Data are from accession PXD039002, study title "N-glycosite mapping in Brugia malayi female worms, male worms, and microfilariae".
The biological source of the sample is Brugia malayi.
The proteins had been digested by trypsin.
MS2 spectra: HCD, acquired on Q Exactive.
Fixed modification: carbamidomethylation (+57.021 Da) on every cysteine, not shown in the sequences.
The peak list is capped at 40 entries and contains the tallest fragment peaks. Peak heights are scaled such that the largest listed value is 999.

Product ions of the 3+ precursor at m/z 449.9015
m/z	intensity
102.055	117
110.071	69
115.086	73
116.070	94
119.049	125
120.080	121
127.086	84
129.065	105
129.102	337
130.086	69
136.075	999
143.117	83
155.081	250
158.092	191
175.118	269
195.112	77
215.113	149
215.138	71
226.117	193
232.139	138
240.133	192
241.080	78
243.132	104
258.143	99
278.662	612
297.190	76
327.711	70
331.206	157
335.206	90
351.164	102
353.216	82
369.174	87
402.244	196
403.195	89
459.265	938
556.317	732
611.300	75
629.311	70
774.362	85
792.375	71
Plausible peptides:
* EKIEEYPGAVGR (confidence 99%)
Modifications: none
Formula: C59H94N16O20
Theoretical neutral mass: 1346.6830 Da
Mass error: -0.3 ppm
Protein: Dolichyl-diphosphooligosaccharide--protein glycosyltransferase 48 kDa subunit (Bma-ostb-1, A0A0J9Y925)
Protein positions: 210-221
Organism: Brugia malayi
Observed mass: 1346.683 Da
Order not shown by the fragments: E1-K2, I3-E5
Fragment ions: 175.12 = y1+, 232.14 = y2+, 331.21 = y3+, 402.24 = y4+, 459.27 = y5+, 556.32 = y6+, 278.66 = y6++, 258.14 = b2+, 629.31 = b5+, 792.38 = b6+, 158.09 = y1-NH3+, 215.11 = y2-NH3+, 240.13 = b2-H2O+, 353.22 = b3-H2O+, 611.30 = b5-H2O+, 774.36 = b6-H2O+, 102.06 = a1+, 127.09 = internal PG-CO, 129.07 = internal GA, 155.08 = internal PG, 215.14 = internal IE-CO, 226.12 = internal PGA, 243.13 = internal IE, 136.08 = immonium Y